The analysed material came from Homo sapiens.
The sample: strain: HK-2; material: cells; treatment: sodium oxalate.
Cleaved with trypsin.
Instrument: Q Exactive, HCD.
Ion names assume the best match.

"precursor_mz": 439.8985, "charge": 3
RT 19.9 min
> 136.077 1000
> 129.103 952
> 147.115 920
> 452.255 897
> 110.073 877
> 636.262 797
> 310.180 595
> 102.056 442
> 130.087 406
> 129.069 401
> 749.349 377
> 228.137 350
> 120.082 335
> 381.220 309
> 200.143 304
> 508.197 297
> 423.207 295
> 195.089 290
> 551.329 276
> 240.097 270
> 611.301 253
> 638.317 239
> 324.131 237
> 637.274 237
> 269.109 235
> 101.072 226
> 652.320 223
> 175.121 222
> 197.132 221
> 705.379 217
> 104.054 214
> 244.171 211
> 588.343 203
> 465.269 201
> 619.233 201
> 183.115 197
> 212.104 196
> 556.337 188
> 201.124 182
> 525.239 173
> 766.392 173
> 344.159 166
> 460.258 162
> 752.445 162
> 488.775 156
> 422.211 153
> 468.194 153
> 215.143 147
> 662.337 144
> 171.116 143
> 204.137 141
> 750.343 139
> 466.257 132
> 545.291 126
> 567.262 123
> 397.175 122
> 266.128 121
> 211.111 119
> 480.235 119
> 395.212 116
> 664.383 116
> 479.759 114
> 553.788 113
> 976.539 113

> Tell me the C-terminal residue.
Lysine, K.

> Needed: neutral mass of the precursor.
The neutral mass is 1316.674 Da, from (m/z − 1.00728) × 3.

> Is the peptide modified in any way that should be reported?
No, none.

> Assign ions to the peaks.
immonium Q 101.072
a1+ 102.056
immonium M 104.054
immonium H 110.073
y1-H2O+ 129.103
y1-NH3+ 130.087
immonium Y 136.077
y1+ 147.115
VA internal 171.116
b2-H2O+ 240.097
HQ internal 266.128
MH internal 269.109
y2+ 310.180
y3+ 381.220
y4+ 452.255
y8++ 465.269
b4-H2O+ 508.197
y5+ 551.329
b5-H2O+ 636.262
b6-H2O+ 749.349
b6-NH3+ 750.343

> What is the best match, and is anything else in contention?
EQMHQLVAAYK
Confidence: firm, 99%
Not ruled out: n/a